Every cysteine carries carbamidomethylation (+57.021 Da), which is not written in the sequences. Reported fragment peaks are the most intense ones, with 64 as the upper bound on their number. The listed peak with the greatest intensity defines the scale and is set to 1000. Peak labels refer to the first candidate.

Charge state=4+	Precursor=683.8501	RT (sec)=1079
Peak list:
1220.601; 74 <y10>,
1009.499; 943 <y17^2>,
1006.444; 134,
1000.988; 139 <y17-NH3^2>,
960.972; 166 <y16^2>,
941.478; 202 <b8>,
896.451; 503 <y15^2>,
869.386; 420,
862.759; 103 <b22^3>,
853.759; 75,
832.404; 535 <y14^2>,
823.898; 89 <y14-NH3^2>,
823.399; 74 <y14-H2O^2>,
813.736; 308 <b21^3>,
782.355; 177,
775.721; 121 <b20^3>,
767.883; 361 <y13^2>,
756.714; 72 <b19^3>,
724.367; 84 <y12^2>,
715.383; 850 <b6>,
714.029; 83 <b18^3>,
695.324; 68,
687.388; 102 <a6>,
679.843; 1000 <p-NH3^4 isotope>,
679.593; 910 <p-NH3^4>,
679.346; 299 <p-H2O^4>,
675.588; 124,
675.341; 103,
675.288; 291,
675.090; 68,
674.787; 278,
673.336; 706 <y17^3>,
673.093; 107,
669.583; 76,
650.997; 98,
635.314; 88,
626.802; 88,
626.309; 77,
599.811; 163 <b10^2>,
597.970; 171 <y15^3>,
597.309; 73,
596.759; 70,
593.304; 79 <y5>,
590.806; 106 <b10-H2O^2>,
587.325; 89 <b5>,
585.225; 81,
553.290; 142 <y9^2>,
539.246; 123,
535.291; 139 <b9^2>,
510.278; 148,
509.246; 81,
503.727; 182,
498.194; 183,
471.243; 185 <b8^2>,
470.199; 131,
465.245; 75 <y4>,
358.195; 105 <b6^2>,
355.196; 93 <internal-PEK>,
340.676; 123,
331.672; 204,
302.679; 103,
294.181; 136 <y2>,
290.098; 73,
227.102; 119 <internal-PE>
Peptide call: RKNSTQPEKESNLDRLNEQGNFK, confident
Molecular formula: C113H186N38O41
Error: +2.8 ppm
Bonds covered: 14 of 22
Measured neutral mass: 2731.371 Da

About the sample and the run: The sample comes from Homo sapiens. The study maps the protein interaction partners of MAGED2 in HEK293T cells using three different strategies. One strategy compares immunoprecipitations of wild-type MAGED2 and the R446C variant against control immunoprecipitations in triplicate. Conditions of this sample: strain: HEK293T; material: cells. Digestion protease: trypsin. Frag. method: HCD.